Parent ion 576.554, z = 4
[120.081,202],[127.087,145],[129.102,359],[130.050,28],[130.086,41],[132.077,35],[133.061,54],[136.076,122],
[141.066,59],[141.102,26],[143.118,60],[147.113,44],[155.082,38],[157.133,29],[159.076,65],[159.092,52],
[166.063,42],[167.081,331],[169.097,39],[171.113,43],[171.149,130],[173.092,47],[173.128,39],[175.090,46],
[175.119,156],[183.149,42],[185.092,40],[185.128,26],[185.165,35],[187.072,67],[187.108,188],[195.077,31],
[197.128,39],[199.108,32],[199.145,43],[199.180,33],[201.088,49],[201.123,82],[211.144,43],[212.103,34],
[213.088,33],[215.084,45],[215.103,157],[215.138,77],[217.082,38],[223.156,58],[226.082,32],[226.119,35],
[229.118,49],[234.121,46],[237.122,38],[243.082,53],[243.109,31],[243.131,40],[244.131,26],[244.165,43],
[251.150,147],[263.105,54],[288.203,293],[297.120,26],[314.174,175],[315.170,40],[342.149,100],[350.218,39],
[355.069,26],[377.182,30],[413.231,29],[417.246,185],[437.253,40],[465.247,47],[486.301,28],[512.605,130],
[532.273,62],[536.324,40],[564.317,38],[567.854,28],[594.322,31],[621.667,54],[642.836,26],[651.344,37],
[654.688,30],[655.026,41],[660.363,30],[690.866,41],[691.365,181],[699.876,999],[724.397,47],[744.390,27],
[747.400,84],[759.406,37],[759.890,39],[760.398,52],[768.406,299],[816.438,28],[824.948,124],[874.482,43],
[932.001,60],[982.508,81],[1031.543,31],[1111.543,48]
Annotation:
- 175.119: y1
- 288.203: y2
- 417.246: y3
- 532.273: y4
- 660.363: y5
- 747.400: y6
- 1031.543: y9
- 594.322: y10^2+
- 651.344: y11^2+
- 699.876: y12^2+
- 512.605: y13^3+
- 824.948: y14^2+
- 874.482: y15^2+
- 932.001: y16^2+
- 621.667: y16^3+
- 654.688: y17^3+
- 243.082: b2
- 342.149: b3
- 642.836: y11-NH3^2+
- 690.866: y12-H2O^2+
- 691.365: y12-NH3^2+
- 759.406: y13-H2O^2+
- 759.890: y13-NH3^2+
- 816.438: y14-NH3^2+
- 215.084: a2
- 768.406: p^3+
- 169.097: int(VS-H2O)
- 171.149: int(VV-CO)
- 187.108: int(VS)
- 199.145: int(VV)
- 212.103: int(PN)
- 215.103: int(VD)
- 223.156: int(LH-CO)
- 244.131: int(KD)
- 251.150: int(LH)
- 350.218: int(VLH)
- 465.247: int(DVLH)
- 655.026: y17^3+ M+1
Peptide: [Gln->pyro-Glu]-QMVVDVLHPNRANVSKDELR [99%]
Monoisotopic mass: 2302.1852 Da; Matched intensity: 53%; Backbone bonds with an ion: 16 of 19; Precursor neutral mass: 2302.187 Da; Order not fixed by the main ion series: Q1-M2, A12-V14

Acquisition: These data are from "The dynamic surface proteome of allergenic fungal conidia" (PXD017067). Sample details: organism: Alternaria alternata; material: resting conidia. The digest was prepared with trypsin. The peptides were measured on Q Exactive.